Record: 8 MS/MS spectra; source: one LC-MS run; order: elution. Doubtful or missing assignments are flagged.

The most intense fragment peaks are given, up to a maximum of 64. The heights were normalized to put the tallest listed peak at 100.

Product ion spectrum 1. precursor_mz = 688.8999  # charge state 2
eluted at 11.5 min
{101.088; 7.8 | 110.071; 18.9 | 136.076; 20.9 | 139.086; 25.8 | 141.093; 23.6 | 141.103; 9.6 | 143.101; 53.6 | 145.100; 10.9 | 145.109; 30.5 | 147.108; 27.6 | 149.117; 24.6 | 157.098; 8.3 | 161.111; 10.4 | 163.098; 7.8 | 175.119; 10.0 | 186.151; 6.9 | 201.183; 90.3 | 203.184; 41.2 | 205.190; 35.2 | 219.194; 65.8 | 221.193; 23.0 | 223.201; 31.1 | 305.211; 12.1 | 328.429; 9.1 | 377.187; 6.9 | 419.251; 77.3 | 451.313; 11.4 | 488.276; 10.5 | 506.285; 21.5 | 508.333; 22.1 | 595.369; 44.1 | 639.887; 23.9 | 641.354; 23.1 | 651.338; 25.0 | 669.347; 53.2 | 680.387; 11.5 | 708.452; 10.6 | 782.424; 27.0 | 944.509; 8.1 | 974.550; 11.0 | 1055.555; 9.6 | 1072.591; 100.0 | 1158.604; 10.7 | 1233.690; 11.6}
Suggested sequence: [iTRAQ8plex]-NSYISGK[iTRAQ8plex] [highly likely, 95%]
Fragment assignments:
136.076	immonium Y
305.211	cleaved tag
419.251	b1
451.313	y1
488.276	b2-18
506.285	b2
508.333	y2
595.369	y3
641.354	a3
651.338	b3-18
669.347	b3
680.387	precursor-17^2+
708.452	y4
782.424	b4

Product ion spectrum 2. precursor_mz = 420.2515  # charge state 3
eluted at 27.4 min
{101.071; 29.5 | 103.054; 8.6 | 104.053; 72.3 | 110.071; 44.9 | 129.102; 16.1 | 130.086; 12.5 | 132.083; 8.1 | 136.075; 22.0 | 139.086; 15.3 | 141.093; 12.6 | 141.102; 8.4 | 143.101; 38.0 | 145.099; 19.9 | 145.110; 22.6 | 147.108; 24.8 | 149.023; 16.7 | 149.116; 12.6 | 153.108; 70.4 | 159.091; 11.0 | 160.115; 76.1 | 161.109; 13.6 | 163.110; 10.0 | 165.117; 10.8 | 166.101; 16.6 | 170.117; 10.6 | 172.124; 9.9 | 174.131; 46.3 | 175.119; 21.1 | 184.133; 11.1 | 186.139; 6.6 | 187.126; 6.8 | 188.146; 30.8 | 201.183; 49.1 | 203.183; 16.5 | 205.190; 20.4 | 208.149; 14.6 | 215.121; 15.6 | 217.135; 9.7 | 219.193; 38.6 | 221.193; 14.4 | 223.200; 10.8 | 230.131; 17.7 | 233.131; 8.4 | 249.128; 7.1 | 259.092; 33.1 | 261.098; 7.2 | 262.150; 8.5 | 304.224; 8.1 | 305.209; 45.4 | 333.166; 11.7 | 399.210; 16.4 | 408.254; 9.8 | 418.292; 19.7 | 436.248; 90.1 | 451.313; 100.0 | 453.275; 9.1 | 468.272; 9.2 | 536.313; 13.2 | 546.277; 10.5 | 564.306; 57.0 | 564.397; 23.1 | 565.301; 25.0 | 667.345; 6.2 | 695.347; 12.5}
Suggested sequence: unknown

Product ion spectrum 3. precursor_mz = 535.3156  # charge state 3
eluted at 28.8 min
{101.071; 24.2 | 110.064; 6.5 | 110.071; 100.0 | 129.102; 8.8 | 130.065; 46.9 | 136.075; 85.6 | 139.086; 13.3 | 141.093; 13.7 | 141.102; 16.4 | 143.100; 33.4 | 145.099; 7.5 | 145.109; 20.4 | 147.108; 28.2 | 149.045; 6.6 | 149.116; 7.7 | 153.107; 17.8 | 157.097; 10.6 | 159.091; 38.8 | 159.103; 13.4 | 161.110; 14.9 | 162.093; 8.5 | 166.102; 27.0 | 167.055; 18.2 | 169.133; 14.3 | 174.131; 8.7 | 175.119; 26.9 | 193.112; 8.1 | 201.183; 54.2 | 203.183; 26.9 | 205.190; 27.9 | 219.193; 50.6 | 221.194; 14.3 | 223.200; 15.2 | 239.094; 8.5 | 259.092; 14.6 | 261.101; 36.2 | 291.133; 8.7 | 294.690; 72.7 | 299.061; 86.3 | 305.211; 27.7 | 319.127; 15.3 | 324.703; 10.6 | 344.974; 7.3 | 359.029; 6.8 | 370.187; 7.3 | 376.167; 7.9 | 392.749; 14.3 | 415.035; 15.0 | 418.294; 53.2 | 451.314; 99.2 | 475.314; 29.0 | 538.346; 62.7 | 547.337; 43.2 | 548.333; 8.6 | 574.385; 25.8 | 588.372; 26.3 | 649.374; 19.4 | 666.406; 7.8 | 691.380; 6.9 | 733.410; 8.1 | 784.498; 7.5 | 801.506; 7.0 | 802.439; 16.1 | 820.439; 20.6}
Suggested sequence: [iTRAQ8plex]-LEWSPVHK[iTRAQ8plex] [more likely than not, 75%]; alternatively another sequence or form [less likely, 25%]
Fragment assignments:
110.071	immonium H
159.091	immonium W
294.690	y2^2+
305.211	cleaved tag
392.749	y4^2+
418.294	b1
451.314	y1
547.337	b2
588.372	y2
733.410	b3
784.498	y4
802.439	b4-18
820.439	b4

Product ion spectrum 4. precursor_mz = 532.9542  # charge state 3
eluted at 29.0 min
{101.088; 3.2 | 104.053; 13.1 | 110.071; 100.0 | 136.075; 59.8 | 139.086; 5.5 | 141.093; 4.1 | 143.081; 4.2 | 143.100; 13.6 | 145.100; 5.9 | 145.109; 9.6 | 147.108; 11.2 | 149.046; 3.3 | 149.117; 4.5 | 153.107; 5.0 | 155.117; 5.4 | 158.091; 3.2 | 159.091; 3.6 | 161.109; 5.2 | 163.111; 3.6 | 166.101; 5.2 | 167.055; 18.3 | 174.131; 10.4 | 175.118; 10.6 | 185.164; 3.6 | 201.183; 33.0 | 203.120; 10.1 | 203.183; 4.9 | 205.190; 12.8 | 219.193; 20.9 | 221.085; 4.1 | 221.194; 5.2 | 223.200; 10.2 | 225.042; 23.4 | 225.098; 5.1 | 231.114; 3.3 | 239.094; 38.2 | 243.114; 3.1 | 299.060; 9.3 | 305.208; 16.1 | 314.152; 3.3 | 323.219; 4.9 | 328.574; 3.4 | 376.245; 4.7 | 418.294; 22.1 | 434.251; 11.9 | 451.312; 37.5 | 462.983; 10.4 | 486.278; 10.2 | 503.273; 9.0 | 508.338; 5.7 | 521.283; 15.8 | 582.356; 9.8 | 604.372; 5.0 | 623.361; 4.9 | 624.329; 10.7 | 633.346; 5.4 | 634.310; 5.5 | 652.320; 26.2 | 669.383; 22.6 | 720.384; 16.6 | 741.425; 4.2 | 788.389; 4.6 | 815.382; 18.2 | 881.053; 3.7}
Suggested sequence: not identified

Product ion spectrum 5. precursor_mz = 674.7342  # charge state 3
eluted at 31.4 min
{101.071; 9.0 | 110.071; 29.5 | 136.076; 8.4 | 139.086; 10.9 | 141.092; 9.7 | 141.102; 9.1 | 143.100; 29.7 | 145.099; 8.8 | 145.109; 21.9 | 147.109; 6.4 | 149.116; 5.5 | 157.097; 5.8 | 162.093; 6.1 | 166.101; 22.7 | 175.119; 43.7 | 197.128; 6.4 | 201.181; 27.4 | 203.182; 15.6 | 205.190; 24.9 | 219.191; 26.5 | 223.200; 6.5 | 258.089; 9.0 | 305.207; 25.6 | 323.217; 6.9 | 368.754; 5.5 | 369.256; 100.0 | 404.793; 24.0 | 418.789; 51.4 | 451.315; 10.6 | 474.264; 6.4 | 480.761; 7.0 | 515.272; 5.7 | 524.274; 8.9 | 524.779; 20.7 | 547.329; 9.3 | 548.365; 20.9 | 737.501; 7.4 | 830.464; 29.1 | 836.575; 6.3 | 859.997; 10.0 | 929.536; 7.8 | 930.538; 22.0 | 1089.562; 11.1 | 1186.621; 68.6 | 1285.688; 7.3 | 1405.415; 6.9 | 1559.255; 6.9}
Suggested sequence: [iTRAQ8plex]-K[iTRAQ8plex]VPC[Carbamidomethyl]VGLSIGVER [more likely than not, 80%]; alternatively another sequence or form [less likely, 20%]
Fragment assignments:
157.097	int. VG
175.119	y1
197.128	int. VP
258.089	int. PC[Carbamidomethyl]
369.256	b1^2+
418.789	b2^2+
547.329	b4^2+
737.501	b1
830.464	y8
836.575	b2
929.536	y9
1089.562	y10
1186.621	y11
1285.688	y12

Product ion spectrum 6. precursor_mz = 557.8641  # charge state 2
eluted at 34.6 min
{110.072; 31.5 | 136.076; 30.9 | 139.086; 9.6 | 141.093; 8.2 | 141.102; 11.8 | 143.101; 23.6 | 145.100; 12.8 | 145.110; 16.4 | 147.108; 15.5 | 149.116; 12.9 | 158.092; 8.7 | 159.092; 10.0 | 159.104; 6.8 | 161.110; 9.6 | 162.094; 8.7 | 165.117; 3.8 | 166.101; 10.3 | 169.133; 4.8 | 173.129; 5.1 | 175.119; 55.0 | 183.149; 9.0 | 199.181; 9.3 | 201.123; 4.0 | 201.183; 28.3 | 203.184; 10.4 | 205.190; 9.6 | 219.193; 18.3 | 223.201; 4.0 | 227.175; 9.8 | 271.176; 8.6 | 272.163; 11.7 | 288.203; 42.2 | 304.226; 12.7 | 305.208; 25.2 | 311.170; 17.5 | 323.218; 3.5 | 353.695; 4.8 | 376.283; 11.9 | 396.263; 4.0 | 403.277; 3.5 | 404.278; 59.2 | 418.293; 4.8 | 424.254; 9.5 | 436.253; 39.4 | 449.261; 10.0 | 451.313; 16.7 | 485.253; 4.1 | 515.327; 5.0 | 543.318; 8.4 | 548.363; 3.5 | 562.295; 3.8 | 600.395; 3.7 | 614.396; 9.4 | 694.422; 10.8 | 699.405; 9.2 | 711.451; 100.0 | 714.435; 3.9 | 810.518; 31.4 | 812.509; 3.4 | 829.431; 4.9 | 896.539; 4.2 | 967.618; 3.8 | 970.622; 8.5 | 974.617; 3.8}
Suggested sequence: [iTRAQ8plex]-VPVNLLR [highly likely, 85%]; alternatively another sequence or form [less likely, 15%]
Fragment assignments:
158.092	y1-17
175.119	y1
271.176	y2-17
288.203	y2
305.208	cleaved tag
311.170	int. PVN
376.283	a1
404.278	b1
424.254	int. PVNL
515.327	y4
600.395	b3
614.396	y5
694.422	y6-17
711.451	y6
714.435	b4
810.518	b5-17

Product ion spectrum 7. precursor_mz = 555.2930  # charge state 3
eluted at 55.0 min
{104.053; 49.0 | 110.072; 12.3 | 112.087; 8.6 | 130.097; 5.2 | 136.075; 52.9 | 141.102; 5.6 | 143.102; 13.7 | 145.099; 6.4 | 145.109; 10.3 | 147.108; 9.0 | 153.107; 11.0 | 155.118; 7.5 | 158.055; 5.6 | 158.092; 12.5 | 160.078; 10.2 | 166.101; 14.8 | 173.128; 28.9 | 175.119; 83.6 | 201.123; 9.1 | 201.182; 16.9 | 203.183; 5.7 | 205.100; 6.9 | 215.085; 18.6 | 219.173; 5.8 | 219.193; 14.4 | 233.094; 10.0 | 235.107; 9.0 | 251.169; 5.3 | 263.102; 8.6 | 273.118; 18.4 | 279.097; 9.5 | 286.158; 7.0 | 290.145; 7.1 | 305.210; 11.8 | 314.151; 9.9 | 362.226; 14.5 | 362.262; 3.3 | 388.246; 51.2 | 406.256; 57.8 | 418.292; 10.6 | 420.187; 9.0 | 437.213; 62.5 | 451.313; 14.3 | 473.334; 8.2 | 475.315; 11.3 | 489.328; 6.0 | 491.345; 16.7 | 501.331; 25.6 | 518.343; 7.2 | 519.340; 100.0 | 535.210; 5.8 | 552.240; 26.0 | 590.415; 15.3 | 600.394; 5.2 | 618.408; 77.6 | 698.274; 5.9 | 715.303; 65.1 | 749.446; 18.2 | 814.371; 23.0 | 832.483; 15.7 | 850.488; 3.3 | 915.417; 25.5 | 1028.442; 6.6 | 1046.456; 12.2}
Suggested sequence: [iTRAQ8plex]-TLVM[Oxidation]AIYDFDR [almost certain, 98%]
Fragment assignments:
104.053	immonium M
112.087	immonium R-17
136.075	immonium Y
158.092	y1-17
175.119	y1
235.107	int. DF-28
263.102	int. DF
273.118	y2-17
279.097	int. YD
290.145	y2
305.210	cleaved tag
406.256	b1
420.187	y3-17
437.213	y3
491.345	a2
501.331	b2-18
519.340	b2
535.210	y4-17
552.240	y4
590.415	a3
618.408	b3
698.274	y5-17
715.303	y5
1028.442	y8-18
1046.456	y8

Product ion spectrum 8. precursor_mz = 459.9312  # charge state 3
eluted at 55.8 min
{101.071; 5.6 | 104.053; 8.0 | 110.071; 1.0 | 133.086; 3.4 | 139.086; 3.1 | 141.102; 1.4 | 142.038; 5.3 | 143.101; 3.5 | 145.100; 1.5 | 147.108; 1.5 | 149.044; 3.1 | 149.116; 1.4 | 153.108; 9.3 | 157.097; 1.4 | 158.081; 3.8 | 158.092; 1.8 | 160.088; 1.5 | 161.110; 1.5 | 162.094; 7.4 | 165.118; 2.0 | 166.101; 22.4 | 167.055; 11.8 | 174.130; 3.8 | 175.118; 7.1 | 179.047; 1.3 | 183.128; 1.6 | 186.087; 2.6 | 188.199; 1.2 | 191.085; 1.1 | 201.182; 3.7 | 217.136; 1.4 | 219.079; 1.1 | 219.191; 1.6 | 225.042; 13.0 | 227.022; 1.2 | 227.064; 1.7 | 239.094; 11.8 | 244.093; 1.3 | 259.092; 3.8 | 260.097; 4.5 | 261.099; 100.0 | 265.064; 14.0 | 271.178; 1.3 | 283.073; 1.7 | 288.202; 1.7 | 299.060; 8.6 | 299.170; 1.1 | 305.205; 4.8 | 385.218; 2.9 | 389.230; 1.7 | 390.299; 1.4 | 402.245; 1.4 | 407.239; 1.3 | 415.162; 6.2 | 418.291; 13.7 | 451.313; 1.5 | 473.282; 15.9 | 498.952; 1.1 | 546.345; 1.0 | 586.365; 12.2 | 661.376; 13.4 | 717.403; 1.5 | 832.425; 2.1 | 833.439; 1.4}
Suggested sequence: [iTRAQ8plex]-LQDMLANLR [almost certain, 99%]
Fragment assignments:
101.071	immonium Q
104.053	immonium M
158.092	y1-17
175.118	y1
271.178	y2-17
288.202	y2
299.170	int. LAN
385.218	y3-17
390.299	a1
402.245	y3
418.291	b1
473.282	y4
546.345	b2
586.365	y5
661.376	b3
717.403	y6
832.425	y7

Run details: Enzyme used for proteolysis: trypsin. MS instrument: Q Exactive.